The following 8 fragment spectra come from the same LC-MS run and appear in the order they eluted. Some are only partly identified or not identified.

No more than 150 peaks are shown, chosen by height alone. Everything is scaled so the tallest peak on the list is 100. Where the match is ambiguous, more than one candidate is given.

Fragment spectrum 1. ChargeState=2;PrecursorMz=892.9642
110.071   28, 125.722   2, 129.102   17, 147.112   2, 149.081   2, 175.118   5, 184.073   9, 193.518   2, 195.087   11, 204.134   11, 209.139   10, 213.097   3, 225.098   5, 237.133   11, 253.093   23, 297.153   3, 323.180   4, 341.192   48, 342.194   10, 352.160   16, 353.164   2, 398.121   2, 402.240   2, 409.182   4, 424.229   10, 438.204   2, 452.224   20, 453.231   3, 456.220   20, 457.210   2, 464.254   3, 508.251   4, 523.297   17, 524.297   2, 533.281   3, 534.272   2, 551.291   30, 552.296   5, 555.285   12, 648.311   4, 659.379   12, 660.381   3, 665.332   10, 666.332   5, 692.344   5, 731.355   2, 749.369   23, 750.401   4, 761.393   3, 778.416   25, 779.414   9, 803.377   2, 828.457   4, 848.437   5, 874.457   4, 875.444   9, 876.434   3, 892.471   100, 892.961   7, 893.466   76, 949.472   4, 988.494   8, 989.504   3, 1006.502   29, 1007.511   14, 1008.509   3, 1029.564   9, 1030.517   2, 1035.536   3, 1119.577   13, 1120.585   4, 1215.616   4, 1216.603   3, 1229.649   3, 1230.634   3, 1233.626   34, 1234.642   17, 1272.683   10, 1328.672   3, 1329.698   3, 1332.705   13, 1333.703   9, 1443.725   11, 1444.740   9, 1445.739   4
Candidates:
- AKDHVNLGTVGHVDHGK isolated at M+1 (confidence 99%)
PTMs: none | Chemical formula: C76H122N26O24 | Matched intensity: 65% | Residues whose order the peaks leave open: A1-H4
Ions assigned:
- 147.112: y(1)
- 204.134: y(2)
- 341.192: y(3)
- 456.220: y(4)
- 555.285: y(5)
- 692.344: y(6)
- 749.369: y(7)
- 848.437: y(8)
- 949.472: y(9)
- 1006.502: y(10)
- 1119.577: y(11)
- 1233.626: y(12)
- 1332.705: y(13)
- 452.224: b(4)
- 551.291: b(5)
- 665.332: b(6)
- 778.416: b(7)
- 1443.725: b(14)
- 129.102: y(1)-H2O
- 323.180: y(3)-H2O
- 438.204: y(4)-H2O
- 731.355: y(7)-H2O
- 988.494: y(10)-H2O
- 1215.616: y(12)-H2O
- 1216.603: y(12)-NH3
- 297.153: b(3)-H2O
- 533.281: b(5)-H2O
- 648.311: b(6)-NH3
- 761.393: b(7)-NH3
- 424.229: a(4)
- 523.297: a(5)
- 195.087: internal-GH
- 209.139: internal-HV-CO
- 225.098: internal-DH-CO
- 237.133: internal-HV
- 253.093: internal-DH
- 352.160: internal-DHV
- 409.182: internal-GHVD
- 110.071: immonium H
- 342.194: y(3) iso1
- 353.164: internal-DHV iso1
- 453.231: b(4) iso1
- 524.297: a(5) iso1
- 552.296: b(5) iso1
- 666.332: b(6) iso1
- 779.414: b(7) iso1
- 989.504: y(10)-H2O iso1
- 1007.511: y(10) iso1
- 1008.509: y(10) iso2
- 1120.585: y(11) iso1
- 1333.703: y(13) iso1
- 1444.740: b(14) iso1
- 1445.739: b(14) iso2

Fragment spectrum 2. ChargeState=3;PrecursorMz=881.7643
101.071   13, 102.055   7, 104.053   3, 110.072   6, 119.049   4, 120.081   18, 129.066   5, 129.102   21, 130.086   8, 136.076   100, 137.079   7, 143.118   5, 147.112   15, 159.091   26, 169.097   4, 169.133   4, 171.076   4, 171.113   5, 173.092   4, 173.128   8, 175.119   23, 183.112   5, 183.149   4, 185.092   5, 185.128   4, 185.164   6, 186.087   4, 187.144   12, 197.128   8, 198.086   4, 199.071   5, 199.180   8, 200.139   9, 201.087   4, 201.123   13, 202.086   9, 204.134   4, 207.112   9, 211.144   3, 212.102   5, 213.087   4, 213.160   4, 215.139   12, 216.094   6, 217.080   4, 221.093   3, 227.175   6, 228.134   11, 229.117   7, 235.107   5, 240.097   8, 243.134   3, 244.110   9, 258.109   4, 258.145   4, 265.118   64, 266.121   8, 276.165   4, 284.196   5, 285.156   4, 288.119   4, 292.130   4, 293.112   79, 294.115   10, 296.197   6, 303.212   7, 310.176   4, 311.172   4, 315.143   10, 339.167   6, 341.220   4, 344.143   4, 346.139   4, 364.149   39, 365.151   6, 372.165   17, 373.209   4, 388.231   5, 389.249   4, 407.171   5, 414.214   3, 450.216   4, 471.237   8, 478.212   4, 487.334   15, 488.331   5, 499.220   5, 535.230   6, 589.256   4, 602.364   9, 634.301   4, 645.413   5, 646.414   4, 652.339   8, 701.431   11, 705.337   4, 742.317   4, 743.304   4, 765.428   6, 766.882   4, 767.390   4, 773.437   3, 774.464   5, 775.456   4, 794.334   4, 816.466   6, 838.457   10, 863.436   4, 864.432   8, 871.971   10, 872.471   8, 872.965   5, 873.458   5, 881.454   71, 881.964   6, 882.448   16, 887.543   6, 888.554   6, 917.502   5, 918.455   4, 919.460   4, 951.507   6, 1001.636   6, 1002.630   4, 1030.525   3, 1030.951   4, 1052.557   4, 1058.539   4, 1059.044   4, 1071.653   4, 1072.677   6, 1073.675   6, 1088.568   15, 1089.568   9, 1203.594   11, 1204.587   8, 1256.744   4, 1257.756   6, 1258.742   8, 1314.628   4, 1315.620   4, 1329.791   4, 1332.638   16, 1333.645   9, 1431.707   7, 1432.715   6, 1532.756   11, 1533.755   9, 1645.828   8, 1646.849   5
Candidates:
- YEAYGWQVLTVEDGNTDVDAIRK isolated at M+1 (confidence 99%)
PTMs: none | Chemical formula: C117H176N30O40 | Matched intensity: 60% | Residues whose order the peaks leave open: Y1-E2, G5-V8, G14-N15, A20-I21
Ions assigned:
- 147.112: y(1)
- 303.212: y(2)
- 487.334: y(4)
- 602.364: y(5)
- 701.431: y(6)
- 816.466: y(7)
- 917.502: y(8)
- 1088.568: y(10)
- 1203.594: y(11)
- 1332.638: y(12)
- 1431.707: y(13)
- 1532.756: y(14)
- 766.882: y(14)^2
- 1645.828: y(15)
- 1058.539: y(19)^2
- 293.112: b(2)
- 364.149: b(3)
- 129.102: y(1)-H2O
- 130.086: y(1)-NH3
- 200.139: y(3)-NH3^2
- 1314.628: y(12)-H2O
- 1315.620: y(12)-NH3
- 346.139: b(3)-H2O
- 265.118: a(2)
- 173.092: internal-EA-CO
- 173.128: internal-TV-CO
- 183.112: internal-TV-H2O
- 185.128: internal-AI
- 185.164: internal-VL-CO
- 187.144: internal-LT-CO
- 197.128: internal-LT-H2O
- 199.071: internal-TD-H2O
- 201.087: internal-EA
- 201.123: internal-TV
- 207.112: internal-AY-CO
- 213.160: internal-VL
- 215.139: internal-LT
- 217.080: internal-TD
- 221.093: internal-YG
- 228.134: internal-QV
- 229.117: internal-VE
- 235.107: internal-AY
- 244.110: internal-GW
- 292.130: internal-AYG
- 315.143: internal-WQ
- 341.220: internal-QVL
- 344.143: internal-VED
- 372.165: internal-GWQ
- 407.171: internal-YGW
- 414.214: internal-WQV
- 471.237: internal-GWQV
- 535.230: internal-YGWQ
- 101.071: immonium Q
- 102.055: immonium E
- 136.076: immonium Y
- 159.091: immonium W
- 137.079: immonium Y iso1
- 266.121: a(2) iso1
- 294.115: b(2) iso1
- 365.151: b(3) iso1
- 767.390: y(14)^2 iso1
- 1059.044: y(19)^2 iso1
- 1089.568: y(10) iso1
- 1204.587: y(11) iso1
- 1333.645: y(12) iso1
- 1432.715: y(13) iso1
- 1533.755: y(14) iso1

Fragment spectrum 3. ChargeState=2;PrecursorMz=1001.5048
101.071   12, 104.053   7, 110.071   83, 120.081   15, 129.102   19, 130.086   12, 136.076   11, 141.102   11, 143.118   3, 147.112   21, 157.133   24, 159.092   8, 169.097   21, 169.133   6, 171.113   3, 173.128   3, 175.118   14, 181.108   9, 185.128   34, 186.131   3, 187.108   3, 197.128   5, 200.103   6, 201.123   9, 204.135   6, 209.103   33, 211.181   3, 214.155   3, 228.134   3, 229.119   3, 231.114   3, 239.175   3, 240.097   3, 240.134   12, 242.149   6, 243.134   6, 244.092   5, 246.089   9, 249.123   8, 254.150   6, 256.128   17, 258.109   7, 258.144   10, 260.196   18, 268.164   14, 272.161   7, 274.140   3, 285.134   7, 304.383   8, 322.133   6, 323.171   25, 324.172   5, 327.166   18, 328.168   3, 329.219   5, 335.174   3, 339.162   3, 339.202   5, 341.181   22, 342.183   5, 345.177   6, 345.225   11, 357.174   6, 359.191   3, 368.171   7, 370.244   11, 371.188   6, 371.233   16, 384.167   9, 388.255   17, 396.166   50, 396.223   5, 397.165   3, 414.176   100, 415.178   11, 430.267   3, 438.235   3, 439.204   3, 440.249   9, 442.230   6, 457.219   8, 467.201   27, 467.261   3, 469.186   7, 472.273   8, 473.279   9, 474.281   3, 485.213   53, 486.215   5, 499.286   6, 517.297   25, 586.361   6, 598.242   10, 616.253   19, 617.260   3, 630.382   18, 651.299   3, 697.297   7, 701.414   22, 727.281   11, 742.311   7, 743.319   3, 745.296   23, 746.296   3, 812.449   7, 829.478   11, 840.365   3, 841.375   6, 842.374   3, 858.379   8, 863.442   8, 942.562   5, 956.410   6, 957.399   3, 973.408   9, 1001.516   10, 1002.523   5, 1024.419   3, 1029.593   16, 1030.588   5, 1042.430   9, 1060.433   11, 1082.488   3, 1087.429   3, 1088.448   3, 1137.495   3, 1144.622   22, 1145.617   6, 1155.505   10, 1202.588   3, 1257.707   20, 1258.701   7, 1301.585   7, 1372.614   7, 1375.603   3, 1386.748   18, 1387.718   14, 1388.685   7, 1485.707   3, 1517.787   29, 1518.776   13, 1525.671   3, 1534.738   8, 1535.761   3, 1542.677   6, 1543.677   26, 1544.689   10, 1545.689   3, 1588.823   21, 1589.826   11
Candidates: unknown

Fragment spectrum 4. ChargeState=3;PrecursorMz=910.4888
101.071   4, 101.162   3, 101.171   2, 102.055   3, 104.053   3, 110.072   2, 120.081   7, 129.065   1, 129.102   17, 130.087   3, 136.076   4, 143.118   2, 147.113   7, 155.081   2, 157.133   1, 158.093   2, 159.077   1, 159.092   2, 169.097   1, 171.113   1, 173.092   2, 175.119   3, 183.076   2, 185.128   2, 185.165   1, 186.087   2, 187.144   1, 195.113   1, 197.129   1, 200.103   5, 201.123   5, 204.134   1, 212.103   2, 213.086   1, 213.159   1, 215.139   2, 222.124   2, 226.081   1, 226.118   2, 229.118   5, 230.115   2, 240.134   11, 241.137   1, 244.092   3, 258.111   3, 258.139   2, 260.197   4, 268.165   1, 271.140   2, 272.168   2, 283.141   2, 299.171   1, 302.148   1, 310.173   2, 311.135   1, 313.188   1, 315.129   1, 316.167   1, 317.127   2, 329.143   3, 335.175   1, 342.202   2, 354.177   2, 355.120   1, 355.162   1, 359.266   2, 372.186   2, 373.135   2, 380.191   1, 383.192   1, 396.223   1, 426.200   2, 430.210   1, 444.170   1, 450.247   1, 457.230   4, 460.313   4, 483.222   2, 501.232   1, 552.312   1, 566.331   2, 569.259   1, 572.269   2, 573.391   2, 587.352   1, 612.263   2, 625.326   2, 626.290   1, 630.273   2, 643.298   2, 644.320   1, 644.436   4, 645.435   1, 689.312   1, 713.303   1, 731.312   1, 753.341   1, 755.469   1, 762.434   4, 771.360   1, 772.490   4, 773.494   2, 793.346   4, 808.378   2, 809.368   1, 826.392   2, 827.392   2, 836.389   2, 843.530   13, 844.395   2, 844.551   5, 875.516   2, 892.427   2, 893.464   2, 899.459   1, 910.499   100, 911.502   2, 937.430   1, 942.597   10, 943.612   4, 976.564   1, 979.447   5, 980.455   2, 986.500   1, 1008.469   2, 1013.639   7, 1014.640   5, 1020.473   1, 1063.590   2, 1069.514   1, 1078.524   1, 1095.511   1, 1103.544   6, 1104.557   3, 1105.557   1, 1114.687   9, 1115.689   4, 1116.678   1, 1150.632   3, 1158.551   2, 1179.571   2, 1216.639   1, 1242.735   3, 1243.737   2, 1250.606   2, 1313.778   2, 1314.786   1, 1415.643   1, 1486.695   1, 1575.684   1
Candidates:
- EKNEETIKDAQEAQTAVAQALTVLK isolated at M+1 (confidence 98%)
PTMs: none | Chemical formula: C116H198N32O43 | Matched intensity: 36% | Residues whose order the peaks leave open: E1-K2, K8-A10, Q11-E12
Ions assigned:
- 147.113: y(1)
- 260.197: y(2)
- 359.266: y(3)
- 460.313: y(4)
- 573.391: y(5)
- 644.436: y(6)
- 772.490: y(7)
- 843.530: y(8)
- 942.597: y(9)
- 1013.639: y(10)
- 1114.687: y(11)
- 1242.735: y(12)
- 1313.778: y(13)
- 258.139: b(2)
- 372.186: b(3)
- 501.232: b(4)
- 630.273: b(5)
- 731.312: b(6)
- 844.395: b(7)
- 1158.551: b(10)
- 1415.643: b(12)
- 1486.695: b(13)
- 1078.524: b(20)^2
- 129.102: y(1)-H2O
- 130.087: y(1)-NH3
- 755.469: y(7)-NH3
- 240.134: b(2)-H2O
- 354.177: b(3)-H2O
- 355.162: b(3)-NH3
- 483.222: b(4)-H2O
- 612.263: b(5)-H2O
- 713.303: b(6)-H2O
- 826.392: b(7)-H2O
- 1069.514: b(9)-H2O
- 102.055: a(1)
- 271.140: internal-AQA
- 299.171: internal-VAQ
- 311.135: internal-AQE-H2O
- 313.188: internal-QAL
- 315.129: internal-DAQ
- 329.143: internal-AQE
- 373.135: internal-NEE
- 444.170: internal-DAQE
- 101.071: immonium Q
- 241.137: b(2)-H2O iso1
- 645.435: y(6) iso1
- 773.494: y(7) iso1
- 827.392: b(7)-H2O iso1
- 1014.640: y(10) iso1
- 1115.689: y(11) iso1
- 1243.737: y(12) iso1
- 1314.786: y(13) iso1

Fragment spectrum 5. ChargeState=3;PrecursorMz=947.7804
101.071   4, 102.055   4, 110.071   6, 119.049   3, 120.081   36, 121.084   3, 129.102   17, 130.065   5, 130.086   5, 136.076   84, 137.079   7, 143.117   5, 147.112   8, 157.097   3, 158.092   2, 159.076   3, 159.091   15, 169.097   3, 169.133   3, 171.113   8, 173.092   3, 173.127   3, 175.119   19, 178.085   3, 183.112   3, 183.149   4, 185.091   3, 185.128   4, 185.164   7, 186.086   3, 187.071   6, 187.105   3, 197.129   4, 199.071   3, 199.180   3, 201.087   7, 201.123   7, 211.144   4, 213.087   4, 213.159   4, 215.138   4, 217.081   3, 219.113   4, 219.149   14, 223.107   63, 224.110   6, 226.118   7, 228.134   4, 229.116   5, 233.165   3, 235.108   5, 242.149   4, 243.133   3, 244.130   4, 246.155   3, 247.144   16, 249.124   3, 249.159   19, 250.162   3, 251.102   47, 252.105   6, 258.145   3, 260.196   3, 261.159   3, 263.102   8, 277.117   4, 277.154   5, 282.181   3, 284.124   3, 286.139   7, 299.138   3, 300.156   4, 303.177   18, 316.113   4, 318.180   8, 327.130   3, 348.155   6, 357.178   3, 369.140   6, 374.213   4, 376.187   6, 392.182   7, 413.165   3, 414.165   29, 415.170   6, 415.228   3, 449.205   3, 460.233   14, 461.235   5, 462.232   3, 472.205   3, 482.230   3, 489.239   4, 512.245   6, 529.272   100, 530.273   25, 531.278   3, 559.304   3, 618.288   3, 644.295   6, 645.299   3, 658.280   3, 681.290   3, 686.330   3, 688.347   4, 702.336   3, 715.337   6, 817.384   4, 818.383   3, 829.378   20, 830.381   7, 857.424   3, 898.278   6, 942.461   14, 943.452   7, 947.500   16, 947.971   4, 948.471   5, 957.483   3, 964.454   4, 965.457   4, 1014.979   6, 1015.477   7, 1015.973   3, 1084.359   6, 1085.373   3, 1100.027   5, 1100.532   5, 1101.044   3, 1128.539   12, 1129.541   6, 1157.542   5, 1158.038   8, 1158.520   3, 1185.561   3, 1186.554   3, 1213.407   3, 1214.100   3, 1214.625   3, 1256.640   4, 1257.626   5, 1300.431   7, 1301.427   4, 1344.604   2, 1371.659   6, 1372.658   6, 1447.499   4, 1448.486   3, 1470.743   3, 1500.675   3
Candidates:
- SYYIDGLGEEGWVDKWINADPEQR isolated at M+1 (confidence 99%)
PTMs: none | Chemical formula: C128H182N32O42 | Matched intensity: 62% | Residues whose order the peaks leave open: S1-Y2, G6-L7, G8-E10, G11-W12, P21-E22
Ions assigned:
- 175.119: y(1)
- 303.177: y(2)
- 529.272: y(4)
- 644.295: y(5)
- 715.337: y(6)
- 829.378: y(7)
- 942.461: y(8)
- 1128.539: y(9)
- 1256.640: y(10)
- 1371.659: y(11)
- 686.330: y(11)^2
- 1470.743: y(12)
- 857.424: y(14)^2
- 1014.979: y(17)^2
- 1100.027: y(19)^2
- 1157.542: y(20)^2
- 251.102: b(2)
- 414.165: b(3)
- 158.092: y(1)-NH3
- 512.245: y(4)-NH3
- 681.290: b(6)-H2O
- 223.107: a(2)
- 143.117: internal-GL-CO
- 159.076: internal-GE-CO
- 171.113: internal-GL
- 185.091: internal-DP-CO
- 186.086: internal-NA
- 187.071: internal-GE
- 201.123: internal-ID-CO
- 213.087: internal-DP
- 228.134: internal-IN
- 229.116: internal-ID
- 244.130: internal-DK
- 249.159: internal-YI-CO
- 277.154: internal-YI
- 284.124: internal-ADP
- 286.139: internal-IDG
- 299.138: internal-YY-CO
- 300.156: internal-LGE
- 316.113: internal-GEE
- 327.130: internal-YY
- 357.178: internal-GLGE
- 392.182: internal-YID
- 413.165: internal-ADPE
- 449.205: internal-YIDG
- 101.071: immonium Q
- 102.055: immonium E
- 136.076: immonium Y
- 159.091: immonium W
- 137.079: immonium Y iso1
- 224.110: a(2) iso1
- 250.162: internal-YI-CO iso1
- 252.105: b(2) iso1
- 415.170: b(3) iso1
- 530.273: y(4) iso1
- 531.278: y(4) iso2
- 645.299: y(5) iso1
- 830.381: y(7) iso1
- 1015.477: y(17)^2 iso1
- 1015.973: y(17)^2 iso2
- 1100.532: y(19)^2 iso1
- 1101.044: y(19)^2 iso2
- 1129.541: y(9) iso1
- 1158.038: y(20)^2 iso1
- 1372.658: y(11) iso1

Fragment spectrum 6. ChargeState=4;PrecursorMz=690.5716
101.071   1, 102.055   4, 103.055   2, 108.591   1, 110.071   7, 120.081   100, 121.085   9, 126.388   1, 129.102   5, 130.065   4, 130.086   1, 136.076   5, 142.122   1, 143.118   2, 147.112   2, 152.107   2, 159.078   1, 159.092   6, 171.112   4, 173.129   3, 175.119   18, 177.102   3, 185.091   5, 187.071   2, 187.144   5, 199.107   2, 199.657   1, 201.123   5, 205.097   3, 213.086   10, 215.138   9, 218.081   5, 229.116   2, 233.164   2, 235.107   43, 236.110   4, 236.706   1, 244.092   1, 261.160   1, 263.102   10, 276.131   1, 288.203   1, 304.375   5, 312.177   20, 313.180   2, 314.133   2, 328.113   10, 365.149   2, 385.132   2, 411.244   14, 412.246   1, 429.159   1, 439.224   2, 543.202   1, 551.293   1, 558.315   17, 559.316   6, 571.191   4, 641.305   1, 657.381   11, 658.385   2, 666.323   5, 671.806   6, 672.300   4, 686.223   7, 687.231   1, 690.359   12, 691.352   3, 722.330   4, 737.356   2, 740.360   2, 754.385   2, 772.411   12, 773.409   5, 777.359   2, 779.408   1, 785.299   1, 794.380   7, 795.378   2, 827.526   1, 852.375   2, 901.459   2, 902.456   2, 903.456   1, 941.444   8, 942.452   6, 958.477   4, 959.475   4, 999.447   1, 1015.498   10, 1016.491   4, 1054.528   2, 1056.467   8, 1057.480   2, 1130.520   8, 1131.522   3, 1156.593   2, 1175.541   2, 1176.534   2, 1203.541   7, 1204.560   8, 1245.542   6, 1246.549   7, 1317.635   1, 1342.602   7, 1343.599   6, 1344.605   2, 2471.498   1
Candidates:
- NFFED[+14.0157]KGFGFITPDDGGEDVFVHR (confidence 35%)
- NFFE[+14.0157]DKGFGFITPDDGGEDVFVHR (confidence 25%)
- NFFEDK[+14.0157]GFGFITPDDGGEDVFVHR (confidence 20%)
Ions assigned (top candidate):
- 175.119: y(1)
- 312.177: y(2)
- 411.244: y(3)
- 558.315: y(4)
- 657.381: y(5)
- 772.411: y(6)
- 901.459: y(7)
- 958.477: y(8)
- 1015.498: y(9)
- 1130.520: y(10)
- 1245.542: y(11)
- 1342.602: y(12)
- 671.806: y(12)^2
- 722.330: y(13)^2
- 852.375: b(7)
- 999.447: b(8)
- 1056.467: b(9)
- 1203.541: b(10)
- 754.385: y(6)-H2O
- 941.444: y(8)-NH3
- 777.359: b(6)-H2O
- 1175.541: a(10)
- 159.078: internal-GE-CO
- 171.112: internal-TP-CO
- 177.102: internal-GF-CO
- 185.091: internal-PD-CO
- 187.071: internal-GE
- 187.144: internal-IT-CO
- 199.107: internal-TP
- 205.097: internal-GF
- 213.086: internal-PD
- 215.138: internal-IT
- 233.164: internal-FI-CO
- 244.092: internal-GGE
- 261.160: internal-FI
- 314.133: internal-TPD
- 328.113: internal-PDD
- 385.132: internal-PDDG
- 429.159: internal-TPDD
- 102.055: immonium E
- 110.071: immonium H
- 120.081: immonium F
- 121.085: immonium F iso1
- 313.180: y(2) iso1
- 412.246: y(3) iso1
- 559.316: y(4) iso1
- 658.385: y(5) iso1
- 773.409: y(6) iso1
- 902.456: y(7) iso1
- 903.456: y(7) iso2
- 942.452: y(8)-NH3 iso1
- 959.475: y(8) iso1
- 1131.522: y(10) iso1
- 1246.549: y(11) iso1
- 1343.599: y(12) iso1
- 1344.605: y(12) iso2

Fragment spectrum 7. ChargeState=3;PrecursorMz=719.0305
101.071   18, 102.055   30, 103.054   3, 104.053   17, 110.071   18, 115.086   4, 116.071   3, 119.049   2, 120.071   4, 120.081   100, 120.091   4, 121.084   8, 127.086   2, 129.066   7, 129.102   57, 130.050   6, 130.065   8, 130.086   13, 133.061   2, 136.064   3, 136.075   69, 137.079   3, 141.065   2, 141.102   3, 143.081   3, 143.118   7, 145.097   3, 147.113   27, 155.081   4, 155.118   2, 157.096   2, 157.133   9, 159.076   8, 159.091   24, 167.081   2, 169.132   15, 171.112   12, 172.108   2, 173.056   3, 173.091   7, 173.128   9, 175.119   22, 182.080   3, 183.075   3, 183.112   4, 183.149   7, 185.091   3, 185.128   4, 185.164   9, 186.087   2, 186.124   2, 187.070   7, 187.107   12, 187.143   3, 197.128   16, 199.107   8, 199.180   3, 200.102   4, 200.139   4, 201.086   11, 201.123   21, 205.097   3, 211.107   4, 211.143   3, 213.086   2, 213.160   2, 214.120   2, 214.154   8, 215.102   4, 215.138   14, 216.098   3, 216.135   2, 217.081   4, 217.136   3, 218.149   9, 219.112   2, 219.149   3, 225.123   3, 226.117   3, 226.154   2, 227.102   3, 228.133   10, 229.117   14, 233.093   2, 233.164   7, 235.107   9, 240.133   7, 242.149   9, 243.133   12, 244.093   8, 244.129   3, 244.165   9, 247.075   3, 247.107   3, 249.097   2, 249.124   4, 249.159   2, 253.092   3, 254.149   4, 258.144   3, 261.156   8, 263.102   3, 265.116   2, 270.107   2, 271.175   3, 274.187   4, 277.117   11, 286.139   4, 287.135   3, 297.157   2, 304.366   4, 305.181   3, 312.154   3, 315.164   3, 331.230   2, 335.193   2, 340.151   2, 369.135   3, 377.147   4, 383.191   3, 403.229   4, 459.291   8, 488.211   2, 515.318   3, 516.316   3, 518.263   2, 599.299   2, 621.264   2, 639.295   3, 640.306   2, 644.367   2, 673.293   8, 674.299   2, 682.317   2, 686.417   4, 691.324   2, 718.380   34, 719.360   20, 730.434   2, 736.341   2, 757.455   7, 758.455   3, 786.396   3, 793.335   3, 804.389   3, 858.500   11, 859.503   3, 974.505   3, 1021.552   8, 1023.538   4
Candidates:
- QAADFASLEAEYTANIGAIAK isolated at M+1 (confidence 90%)
PTMs: none | Chemical formula: C95H148N24O33 | Matched intensity: 40% | Residues whose order the peaks leave open: Q1-A2, A3-L8, E9-E11, N15-I16, G17-A18
Ions assigned:
- 147.113: y(1)
- 218.149: y(2)
- 331.230: y(3)
- 459.291: y(5)
- 686.417: y(7)
- 757.455: y(8)
- 858.500: y(9)
- 1021.552: y(10)
- 200.102: b(2)
- 804.389: b(8)
- 129.102: y(1)-H2O
- 130.086: y(1)-NH3
- 200.139: y(2)-H2O
- 201.123: y(2)-NH3
- 183.075: b(2)-NH3
- 369.135: b(4)-NH3
- 673.293: b(7)-H2O
- 101.071: a(1)
- 172.108: a(2)
- 242.149: internal-IGA
- 287.135: internal-TAN
- 102.055: immonium E
- 120.081: immonium F
- 136.075: immonium Y
- 121.084: immonium F iso1
- 137.079: immonium Y iso1
- 674.299: b(7)-H2O iso1
- 758.455: y(8) iso1
- 859.503: y(9) iso1

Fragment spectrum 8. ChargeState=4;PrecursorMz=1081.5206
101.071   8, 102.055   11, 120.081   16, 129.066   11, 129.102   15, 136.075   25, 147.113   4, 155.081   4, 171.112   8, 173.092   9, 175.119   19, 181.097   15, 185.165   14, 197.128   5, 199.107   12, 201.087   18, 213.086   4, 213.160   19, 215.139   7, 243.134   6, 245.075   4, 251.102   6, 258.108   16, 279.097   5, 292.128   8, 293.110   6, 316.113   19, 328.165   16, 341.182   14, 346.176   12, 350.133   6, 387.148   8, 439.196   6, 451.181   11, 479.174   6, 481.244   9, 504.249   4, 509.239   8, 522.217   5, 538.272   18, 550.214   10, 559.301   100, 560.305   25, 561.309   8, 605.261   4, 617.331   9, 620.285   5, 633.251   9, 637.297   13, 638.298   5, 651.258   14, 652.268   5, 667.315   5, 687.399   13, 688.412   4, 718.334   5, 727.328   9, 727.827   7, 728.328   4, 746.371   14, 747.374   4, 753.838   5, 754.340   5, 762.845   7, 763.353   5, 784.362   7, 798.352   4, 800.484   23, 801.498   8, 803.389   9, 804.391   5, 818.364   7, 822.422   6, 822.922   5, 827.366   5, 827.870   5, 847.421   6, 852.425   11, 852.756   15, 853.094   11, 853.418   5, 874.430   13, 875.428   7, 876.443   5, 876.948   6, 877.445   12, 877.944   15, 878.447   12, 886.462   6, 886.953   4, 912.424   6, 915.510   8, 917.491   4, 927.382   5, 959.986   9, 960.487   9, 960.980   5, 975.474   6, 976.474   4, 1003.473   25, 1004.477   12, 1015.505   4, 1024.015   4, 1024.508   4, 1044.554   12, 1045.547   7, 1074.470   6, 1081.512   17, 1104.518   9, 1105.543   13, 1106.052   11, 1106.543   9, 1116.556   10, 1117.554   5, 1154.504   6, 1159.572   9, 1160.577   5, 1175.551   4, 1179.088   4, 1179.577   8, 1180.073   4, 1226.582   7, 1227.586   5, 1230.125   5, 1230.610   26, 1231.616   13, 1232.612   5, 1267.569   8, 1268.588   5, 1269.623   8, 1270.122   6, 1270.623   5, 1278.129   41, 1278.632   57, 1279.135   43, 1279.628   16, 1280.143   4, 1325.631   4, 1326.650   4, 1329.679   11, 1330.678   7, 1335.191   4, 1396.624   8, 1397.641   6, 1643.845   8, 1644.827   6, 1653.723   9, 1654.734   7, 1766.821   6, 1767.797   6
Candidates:
- AEDYATPDKYLEGAEIPTFYQFQSNLVADEDLKPGMVR isolated at M+2 (confidence 99%)
PTMs: none | Chemical formula: C194H290N46O64S | Matched intensity: 76% | Residues whose order the peaks leave open: A1-E2, P7-Y10, P17-T18, S24-L26, P34-V37
Ions assigned:
- 175.119: y(1)
- 559.301: y(5)
- 687.399: y(6)
- 800.484: y(7)
- 915.510: y(8)
- 1044.554: y(9)
- 1159.572: y(10)
- 1230.610: y(11)
- 1329.679: y(12)
- 1643.845: y(15)
- 822.422: y(15)^2
- 886.462: y(16)^2
- 959.986: y(17)^2
- 1024.015: y(18)^2
- 1105.543: y(19)^2
- 1179.088: y(20)^2
- 1278.129: y(22)^2
- 852.425: y(22)^3
- 201.087: b(2)
- 316.113: b(3)
- 479.174: b(4)
- 550.214: b(5)
- 651.258: b(6)
- 1154.504: b(10)
- 1267.569: b(11)
- 1396.624: b(12)
- 727.328: b(13)^2
- 762.845: b(14)^2
- 1653.723: b(15)
- 827.366: b(15)^2
- 1766.821: b(16)
- 877.445: y(16)-H2O^2
- 877.944: y(16)-NH3^2
- 1015.505: y(18)-NH3^2
- 1269.623: y(22)-NH3^2
- 633.251: b(6)-H2O
- 753.838: b(14)-H2O^2
- 754.340: b(14)-NH3^2
- 818.364: b(15)-H2O^2
- 173.092: a(2)
- 451.181: a(4)
- 522.217: a(5)
- 129.066: internal-GA
- 155.081: internal-PG
- 171.112: internal-VA
- 181.097: internal-TP-H2O
- 185.165: internal-LV-CO
- 199.107: internal-TP
- 213.086: internal-PD
- 213.160: internal-LV
- 215.139: internal-LE-CO
- 243.134: internal-LE
- 245.075: internal-ED
- 251.102: internal-DY-CO
- 258.108: internal-EGA
- 279.097: internal-DY
- 292.128: internal-YQ
- 328.165: internal-PTF-H2O
- 341.182: internal-PDK
- 346.176: internal-PTF
- 350.133: internal-DYA
- 387.148: internal-EGAE
- 439.196: internal-FYQ
- 509.239: internal-PTFY
- 617.331: internal-PDKYL
- 637.297: internal-PTFYQ
- 746.371: internal-PDKYLE
- 784.362: internal-PTFYQF
- 101.071: immonium Q
- 102.055: immonium E
- 120.081: immonium F
- 136.075: immonium Y
- 560.305: y(5) iso1
- 561.309: y(5) iso2
- 638.298: internal-PTFYQ iso1
- 652.268: b(6) iso1
- 727.827: b(13)^2 iso1
- 728.328: b(13)^2 iso2
- 747.374: internal-PDKYLE iso1
- 763.353: b(14)^2 iso1
- 822.922: y(15)^2 iso1
- 827.870: b(15)^2 iso1
- 852.756: y(22)^3 iso1
- 853.094: y(22)^3 iso2
- 878.447: y(16)-NH3^2 iso1
- 960.487: y(17)^2 iso1
- 1024.508: y(18)^2 iso1
- 1106.052: y(19)^2 iso1
- 1160.577: y(10) iso1
- 1231.616: y(11) iso1
- 1232.612: y(11) iso2
- 1270.122: y(22)-NH3^2 iso1
- 1270.623: y(22)-NH3^2 iso2
- 1278.632: y(22)^2 iso1
- 1279.135: y(22)^2 iso2
- 1279.628: y(22)^2 iso3
- 1330.678: y(12) iso1
- 1654.734: b(15) iso1

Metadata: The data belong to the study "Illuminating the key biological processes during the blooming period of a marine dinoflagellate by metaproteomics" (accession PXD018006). The biological source of the sample is Prorocentrum donghaiense. Digestion enzyme: trypsin. MS2 spectra: HCD, acquired on Q Exactive HF.